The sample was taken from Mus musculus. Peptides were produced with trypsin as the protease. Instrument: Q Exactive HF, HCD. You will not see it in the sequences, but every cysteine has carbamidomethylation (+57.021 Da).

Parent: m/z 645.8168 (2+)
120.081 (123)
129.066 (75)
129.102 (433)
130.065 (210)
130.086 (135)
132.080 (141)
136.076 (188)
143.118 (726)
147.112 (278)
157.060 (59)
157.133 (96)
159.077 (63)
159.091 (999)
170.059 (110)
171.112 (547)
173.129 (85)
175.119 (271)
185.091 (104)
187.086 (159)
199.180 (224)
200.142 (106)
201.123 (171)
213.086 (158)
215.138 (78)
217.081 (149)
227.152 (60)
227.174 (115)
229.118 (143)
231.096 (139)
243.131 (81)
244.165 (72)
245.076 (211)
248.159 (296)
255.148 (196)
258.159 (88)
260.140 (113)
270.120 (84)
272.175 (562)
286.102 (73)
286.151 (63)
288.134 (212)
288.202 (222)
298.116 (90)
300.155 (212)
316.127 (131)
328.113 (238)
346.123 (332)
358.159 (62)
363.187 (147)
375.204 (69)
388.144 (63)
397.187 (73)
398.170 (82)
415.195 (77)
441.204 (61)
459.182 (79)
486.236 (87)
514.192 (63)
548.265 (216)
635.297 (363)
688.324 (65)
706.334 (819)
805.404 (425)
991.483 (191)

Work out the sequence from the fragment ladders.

The precursor ion (m/z 645.8168, charge 2+) has a neutral mass of 1289.619 Da.

y fragments, read from the C-terminus, starting with one water and one proton (19.018):
y1 147.112: +128.094 = K
y2 248.159: +101.047 = T
y3 363.187: +115.028 = D
y5 548.265: +185.078 = a gap that fits A + N, or G + Q (order open)
y6 635.297: +87.032 = S
y7 706.334: +71.037 = A
y8 805.404: +99.070 = V
y9 991.483: +186.079 = W
Gap from the last y ion to MH+: 299.14 = a stretch of undetermined residues

Reading the b ions from the N-terminus, with a proton (1.007) as the start:
b2 171.112: +170.105 = a gap that fits A + V, or G + L/I (order open)
b3 300.155: +129.043 = E
b4 486.236: +186.081 = W

Putting the steps together: <gap 170.105>EWVAS<gap 185.078>DTK. This is not a full sequence.

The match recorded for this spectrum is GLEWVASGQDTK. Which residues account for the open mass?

- GL: calculated 170.106, observed 170.105
- GQ: calculated 185.080, observed 185.078
Peptide mass: 1289.625 Da (calculated).

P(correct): 99%
Ion assignments: 159.09 [imm(W)]; 706.33 [y7]; 143.12 [a2]; 171.11 [b2]; 129.10 [y1-H2O]; 805.40 [y8]; 635.30 [y6]; 248.16 [y2]; 147.11 [y1]; 548.27 [y5]; 300.16 [b3]; 288.13 [int EW-CO]; 991.48 [y9]; 217.08 [int DT]; 363.19 [y3]; 130.09 [y1-NH3]; 316.13 [int EW]; 298.12 [int EW-H2O]; 486.24 [b4]; 243.13 [int LE]; 215.14 [int LE-CO]; 415.20 [int EWV]; 397.19 [int EWV-H2O]; 688.32 [y7-H2O]; 388.14 [int SGQD]; 159.08 [int AS]